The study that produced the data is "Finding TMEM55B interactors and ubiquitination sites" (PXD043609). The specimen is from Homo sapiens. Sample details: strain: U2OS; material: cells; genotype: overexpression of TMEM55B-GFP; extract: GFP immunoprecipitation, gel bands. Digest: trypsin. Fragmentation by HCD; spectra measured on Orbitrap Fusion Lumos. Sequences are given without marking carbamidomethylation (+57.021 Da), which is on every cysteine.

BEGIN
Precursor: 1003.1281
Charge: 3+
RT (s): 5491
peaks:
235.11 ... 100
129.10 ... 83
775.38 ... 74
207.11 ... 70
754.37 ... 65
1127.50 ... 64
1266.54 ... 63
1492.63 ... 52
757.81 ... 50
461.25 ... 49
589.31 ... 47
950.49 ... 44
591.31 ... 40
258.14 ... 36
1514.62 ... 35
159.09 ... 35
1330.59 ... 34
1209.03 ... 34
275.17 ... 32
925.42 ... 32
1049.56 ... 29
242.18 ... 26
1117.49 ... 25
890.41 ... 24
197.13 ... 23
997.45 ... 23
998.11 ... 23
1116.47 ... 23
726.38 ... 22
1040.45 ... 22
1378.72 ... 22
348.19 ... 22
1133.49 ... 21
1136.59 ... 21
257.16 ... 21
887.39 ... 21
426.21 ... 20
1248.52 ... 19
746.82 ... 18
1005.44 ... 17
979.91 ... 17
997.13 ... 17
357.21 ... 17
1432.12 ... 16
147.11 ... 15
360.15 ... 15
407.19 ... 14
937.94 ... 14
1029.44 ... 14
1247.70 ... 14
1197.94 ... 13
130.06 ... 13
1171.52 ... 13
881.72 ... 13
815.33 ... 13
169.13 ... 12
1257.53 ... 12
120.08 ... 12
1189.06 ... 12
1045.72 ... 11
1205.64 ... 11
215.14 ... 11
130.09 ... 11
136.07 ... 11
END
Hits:
  SFIKDYPVVSIEDPFDQDDWGAWQK plus a sodium ion in place of a proton (+21.982 Da), site not determined, fairly confident
Measured neutral mass: 3006.362 Da
Fragment assignments: 120.08 is imm. F, 129.10 is y1-H2O+, 130.09 is y1-NH3+, 136.07 is imm. Y, 147.11 is y1+, 159.09 is imm. W, 169.13 is PV-CO internal, 197.13 is PV internal, 207.11 is a2+, 235.11 is b2+, 242.18 is IK internal, 257.16 is y2-H2O+, 258.14 is y2-NH3+, 275.17 is y2+, 348.19 is b3+, 357.21 is IKD internal, 360.15 is PFD internal, 407.19 is KDY internal, 426.21 is b7++, 461.25 is y3+, 589.31 is y5+, 591.31 is b5+, 726.38 is a6+, 746.82 is y12++, 754.37 is b6+, 775.38 is y6+, 815.33 is y13++, 887.39 is y22+++, 890.41 is y7+, 937.94 is b16++, 950.49 is b8+, 979.91 is y16++, 997.45 is precursor-NH3+++, 1005.44 is y8+, 1029.44 is y17++, 1049.56 is b9+, 1116.47 is y9-NH3+, 1127.50 is y19++, 1133.49 is y9+, 1136.59 is b10+, 1209.03 is y20++, 1248.52 is y10+, 1257.53 is y21-H2O++, 1266.54 is y21++, 1330.59 is y22++, 1378.72 is b12+, 1492.63 is y12+